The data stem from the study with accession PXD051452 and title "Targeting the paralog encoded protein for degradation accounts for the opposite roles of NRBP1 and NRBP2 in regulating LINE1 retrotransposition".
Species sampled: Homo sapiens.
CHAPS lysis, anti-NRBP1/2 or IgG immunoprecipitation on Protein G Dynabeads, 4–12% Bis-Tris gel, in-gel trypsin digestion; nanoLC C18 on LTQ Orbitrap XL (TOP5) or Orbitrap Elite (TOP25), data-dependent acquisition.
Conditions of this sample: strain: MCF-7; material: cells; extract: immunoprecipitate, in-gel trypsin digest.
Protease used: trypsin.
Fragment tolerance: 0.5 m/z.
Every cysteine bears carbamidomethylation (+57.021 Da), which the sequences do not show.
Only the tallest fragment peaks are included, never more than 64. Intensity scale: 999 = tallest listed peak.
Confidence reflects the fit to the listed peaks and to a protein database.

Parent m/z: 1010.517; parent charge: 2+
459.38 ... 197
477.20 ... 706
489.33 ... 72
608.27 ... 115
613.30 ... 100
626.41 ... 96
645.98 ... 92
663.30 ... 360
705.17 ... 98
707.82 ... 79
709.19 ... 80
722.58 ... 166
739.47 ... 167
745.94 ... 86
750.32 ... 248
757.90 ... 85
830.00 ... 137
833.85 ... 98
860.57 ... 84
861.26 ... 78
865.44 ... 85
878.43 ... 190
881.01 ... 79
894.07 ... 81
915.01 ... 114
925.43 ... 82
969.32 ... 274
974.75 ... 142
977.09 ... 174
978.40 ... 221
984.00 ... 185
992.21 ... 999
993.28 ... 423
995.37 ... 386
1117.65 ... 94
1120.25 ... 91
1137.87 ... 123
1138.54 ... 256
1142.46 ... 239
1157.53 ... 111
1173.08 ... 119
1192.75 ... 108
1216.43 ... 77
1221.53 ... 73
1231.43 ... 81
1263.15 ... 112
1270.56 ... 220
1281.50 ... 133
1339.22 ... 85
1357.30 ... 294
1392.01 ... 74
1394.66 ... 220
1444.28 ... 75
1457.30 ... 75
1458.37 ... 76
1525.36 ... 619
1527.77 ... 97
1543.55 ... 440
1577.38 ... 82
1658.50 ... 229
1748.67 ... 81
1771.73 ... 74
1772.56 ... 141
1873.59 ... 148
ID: NLDLAVLE(me)LM(ox)QSSVDNTK
Estimated confidence: 90%
Alternatives: -
Modified residues: methylation on E8 and oxidation on M10 | Theoretical neutral mass: 2019.0194 Da | Intensity explained: 42% | Bonds covered: 11 of 17 | Observed mass: 2019.019 Da | Residues whose order the peaks leave open: N1-V6, S13-V14
Interpreted peaks: y4 477.20, b14 1543.55, b9 995.37, y6 663.30, y10 1138.54, y7 750.32, b10 1142.46, b15 1658.50, b9-NH3 978.40, y12 1394.66, b11 1270.56, y8 878.43, b7 739.47, b17 1873.59, b16 1772.56, y11 1281.50, b6-H2O 608.27, b6 626.41, b8-NH3 865.44, y8-NH3 861.26